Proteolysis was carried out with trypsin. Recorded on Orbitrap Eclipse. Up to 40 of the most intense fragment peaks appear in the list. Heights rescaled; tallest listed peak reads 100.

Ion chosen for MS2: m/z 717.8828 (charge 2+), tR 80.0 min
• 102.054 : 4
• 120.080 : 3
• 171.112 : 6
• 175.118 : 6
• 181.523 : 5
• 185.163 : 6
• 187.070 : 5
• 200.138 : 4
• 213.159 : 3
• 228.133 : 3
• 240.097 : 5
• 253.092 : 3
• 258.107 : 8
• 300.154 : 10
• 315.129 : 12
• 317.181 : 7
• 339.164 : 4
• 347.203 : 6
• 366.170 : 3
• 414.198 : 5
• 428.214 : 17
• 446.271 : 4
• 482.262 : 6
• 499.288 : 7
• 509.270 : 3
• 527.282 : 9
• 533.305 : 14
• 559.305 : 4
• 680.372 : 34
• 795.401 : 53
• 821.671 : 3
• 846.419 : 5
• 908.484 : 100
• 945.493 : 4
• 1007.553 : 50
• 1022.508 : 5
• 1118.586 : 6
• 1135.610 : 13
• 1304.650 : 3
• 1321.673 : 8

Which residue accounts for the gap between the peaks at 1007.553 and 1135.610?
The gap is 128.057, which matches glutamine (Q), residue mass 128.059.

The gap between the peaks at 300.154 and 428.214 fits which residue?
Observed 128.060, residue mass 128.059, matched to glutamine (Q).

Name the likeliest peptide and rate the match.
{"LGEQVLDFSVATR": "99%"}

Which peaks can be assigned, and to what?
102.054  imm. E
120.080  imm. F
171.112  b2
175.118  y1
185.163  VL-CO internal
187.070  GE internal
200.138  QV-CO internal
213.159  VL internal
228.133  QV internal
240.097  EQ-H2O internal
258.107  EQ internal
300.154  b3
315.129  GEQ internal
347.203  y3
414.198  GEQV internal
428.214  b4
446.271  y4
499.288  a5
509.270  b5-H2O
527.282  b5
533.305  y5
559.305  y10-H2O++
680.372  y6
795.401  y7
908.484  y8
1007.553  y9
1118.586  y10-NH3
1135.610  y10
1304.650  y12-NH3
1321.673  y12

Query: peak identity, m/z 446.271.
At m/z 446.271: y4, corresponding to the last 4 residues (VATR), charge 1+.

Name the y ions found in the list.
y1, y3, y4, y5, y6, y7, y8, y9, y10 and y12.

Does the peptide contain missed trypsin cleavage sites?
None present.

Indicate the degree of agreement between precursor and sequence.
The calculated m/z comes out at 717.8830, for an error of -0.3 ppm.